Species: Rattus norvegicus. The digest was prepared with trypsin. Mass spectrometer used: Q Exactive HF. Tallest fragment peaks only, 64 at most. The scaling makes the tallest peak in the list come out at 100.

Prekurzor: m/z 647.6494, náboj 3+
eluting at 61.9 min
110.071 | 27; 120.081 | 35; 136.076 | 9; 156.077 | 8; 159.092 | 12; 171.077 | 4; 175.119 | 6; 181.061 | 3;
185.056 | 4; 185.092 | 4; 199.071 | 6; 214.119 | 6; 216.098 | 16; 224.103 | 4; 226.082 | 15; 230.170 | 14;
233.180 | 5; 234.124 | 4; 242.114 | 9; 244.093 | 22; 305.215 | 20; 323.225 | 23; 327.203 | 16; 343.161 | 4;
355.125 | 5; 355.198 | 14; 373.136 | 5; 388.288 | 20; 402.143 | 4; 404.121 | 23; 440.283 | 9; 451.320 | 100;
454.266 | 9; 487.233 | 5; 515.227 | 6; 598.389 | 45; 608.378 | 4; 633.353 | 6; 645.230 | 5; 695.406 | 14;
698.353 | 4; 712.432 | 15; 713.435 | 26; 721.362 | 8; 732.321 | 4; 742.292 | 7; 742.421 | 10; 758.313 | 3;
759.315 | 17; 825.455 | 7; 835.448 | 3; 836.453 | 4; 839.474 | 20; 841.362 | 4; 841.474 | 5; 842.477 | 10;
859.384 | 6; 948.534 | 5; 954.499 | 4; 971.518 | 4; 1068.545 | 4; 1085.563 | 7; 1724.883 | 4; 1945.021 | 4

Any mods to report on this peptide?
Yes, it is modified: carbamidomethylation on C3 and a TMTpro tag on K14.

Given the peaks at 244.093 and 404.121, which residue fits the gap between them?
The spacing of 160.028 matches cysteine (C) with carbamidomethylation, whose residue mass is 160.031.

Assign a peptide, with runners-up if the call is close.
NEC[Carbamidomethyl]PSGIVNEENFK[TMTpro]
Confidence: near certain
Competing matches: none found

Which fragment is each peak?
immonium F = 120.081; int. PS = 185.092; int. VN = 214.119; a2 = 216.098; int. PSG-18 = 224.103; b2-18 = 226.082; int. PSG = 242.114; b2 = 244.093; cleaved tag = 305.215; int. IVN = 327.203; int. VNE = 343.161; int. NEE-18 = 355.125; int. PSGI = 355.198; int. NEE = 373.136; int. C[Carbamidomethyl]PSG = 402.143; b3 = 404.121; y1 = 451.320; int. PSGIV = 454.266; y2 = 598.389; b6 = 645.230; y3-17 = 695.406; y3 = 712.432; b7 = 758.313; y4 = 841.474

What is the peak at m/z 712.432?
mz=712.432; ion=y3; description=the last 3 residues (NFK), charge 1+

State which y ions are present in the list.
y1, y2, y3 and y4.